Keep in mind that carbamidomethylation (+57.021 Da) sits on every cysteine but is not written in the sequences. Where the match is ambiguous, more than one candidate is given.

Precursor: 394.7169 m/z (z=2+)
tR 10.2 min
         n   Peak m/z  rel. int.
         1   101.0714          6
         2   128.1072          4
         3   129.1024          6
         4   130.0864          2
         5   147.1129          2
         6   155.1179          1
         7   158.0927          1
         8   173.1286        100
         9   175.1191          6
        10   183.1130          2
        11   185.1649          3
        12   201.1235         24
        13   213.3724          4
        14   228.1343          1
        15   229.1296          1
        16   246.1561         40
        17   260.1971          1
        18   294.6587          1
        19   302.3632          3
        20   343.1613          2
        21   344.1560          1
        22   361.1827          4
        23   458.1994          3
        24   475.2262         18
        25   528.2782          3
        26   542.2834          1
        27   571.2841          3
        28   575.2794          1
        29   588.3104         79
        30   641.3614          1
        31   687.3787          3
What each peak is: 158.0927 [y1-NH3], 173.1286 [a2], 175.1191 [y1], 183.1130 [b2-H2O], 201.1235 [b2], 228.1343 [IN internal], 229.1296 [y2-NH3], 246.1561 [y2], 294.6587 [y5^2+], 343.1613 [IND internal], 344.1560 [y3-NH3], 361.1827 [y3], 458.1994 [y4-NH3], 475.2262 [y4], 571.2841 [y5-NH3], 588.3104 [y5], 687.3787 [y6]
ID: TVINDAR (0.99)
Modified residues: none; Elemental formula: C32H57N11O12; Error: +0.5 ppm; Neutral mass: 787.419 Da; Peptide ends: one end was not made by the enzyme; Order not fixed by the main ion series: none

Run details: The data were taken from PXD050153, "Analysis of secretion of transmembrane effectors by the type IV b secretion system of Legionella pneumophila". Species: Legionella pneumophila. The proteins had been digested by trypsin. MS/MS on Q Exactive, fragmentation by HCD.